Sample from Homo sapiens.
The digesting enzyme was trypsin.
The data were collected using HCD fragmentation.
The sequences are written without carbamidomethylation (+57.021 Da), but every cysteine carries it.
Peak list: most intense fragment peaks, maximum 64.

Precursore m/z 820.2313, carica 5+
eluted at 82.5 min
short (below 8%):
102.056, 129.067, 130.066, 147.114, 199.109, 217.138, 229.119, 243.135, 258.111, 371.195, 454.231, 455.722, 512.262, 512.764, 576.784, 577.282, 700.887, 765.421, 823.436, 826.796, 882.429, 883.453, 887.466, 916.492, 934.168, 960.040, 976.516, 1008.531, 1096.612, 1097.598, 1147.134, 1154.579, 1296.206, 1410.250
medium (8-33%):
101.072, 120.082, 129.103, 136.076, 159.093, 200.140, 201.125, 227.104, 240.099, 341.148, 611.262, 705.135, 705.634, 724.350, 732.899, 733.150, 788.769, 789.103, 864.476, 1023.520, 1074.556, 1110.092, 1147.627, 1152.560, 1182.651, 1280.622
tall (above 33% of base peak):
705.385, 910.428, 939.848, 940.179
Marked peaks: y1+ +K at 147.11 | y16++ at 960.04 | y18++ +CI at 1096.61 | y19++ +T at 1147.13 | y20++ +A at 1182.65 | y20+++ at 788.77 | y22++ +NI at 1296.21 | y22+++ at 864.48 | y24+++ +PE at 939.85 | b5+ at 611.26 | b6+ +L at 724.35 | b7+ +W at 910.43 | b7++ at 455.72 | b8+ +L at 1023.52 | b8++ at 512.26 | b9+ +E at 1152.56 | b9++ at 576.78 | b10+ +Q at 1280.62 | y1-H2O+ at 129.10 | y12-NH3++ at 732.90 | a2+ at 200.14 | int(PEN) at 341.15 | int(LEQ) at 371.20 | int(PENI) at 454.23 | Imm-Q at 101.07 | Imm-E at 102.06 | Imm-Y at 136.08 | Imm-W at 159.09 | b8++ iso1 at 512.76 | b9++ iso1 at 577.28 | y20+++ iso1 at 789.10 | y24+++ iso1 at 940.18 | y19++ iso1 at 1147.63
Candidates, best first: {"NIDHMLWLEQPENIATCIALRPYPKEEVGQYLKK": 0.90}
Modified residues: only the fixed ones | Elemental formula: C185H290N48O53S2 | Explained intensity: 64% | Bonds covered: 12 of 33 | Taxon: Homo sapiens | Order taken from the database: N1-M5, P11-E12, N13-I14, C17-I18, A19-K33